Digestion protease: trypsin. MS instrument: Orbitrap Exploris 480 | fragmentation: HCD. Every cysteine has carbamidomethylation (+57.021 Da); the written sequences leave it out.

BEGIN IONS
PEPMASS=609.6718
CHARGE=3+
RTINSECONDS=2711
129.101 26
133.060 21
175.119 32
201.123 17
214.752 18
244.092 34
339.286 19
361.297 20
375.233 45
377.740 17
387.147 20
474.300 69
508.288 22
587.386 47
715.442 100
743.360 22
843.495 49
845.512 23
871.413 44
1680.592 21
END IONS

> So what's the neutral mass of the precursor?
Mass (neutral) 1825.994 Da, computed as (m/z − 1.00728) × 3.

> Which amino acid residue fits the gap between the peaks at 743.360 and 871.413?
That is a gap of 128.053, so it matches glutamine (Q) (residue mass 128.059).

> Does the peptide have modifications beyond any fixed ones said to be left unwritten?
No, none to report.

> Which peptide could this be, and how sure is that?
DQLKEEQIQQLVSLR - 99%

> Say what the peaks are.
  175.119 y1 +R
  375.233 y3 +SL
  474.300 y4 +V
  587.386 y5 +L
  715.442 y6 +Q
  843.495 y7 +Q
  244.092 b2 +DQ
  743.360 b6
  871.413 b7 +Q
  201.123 int. SL
  387.147 int. EEQ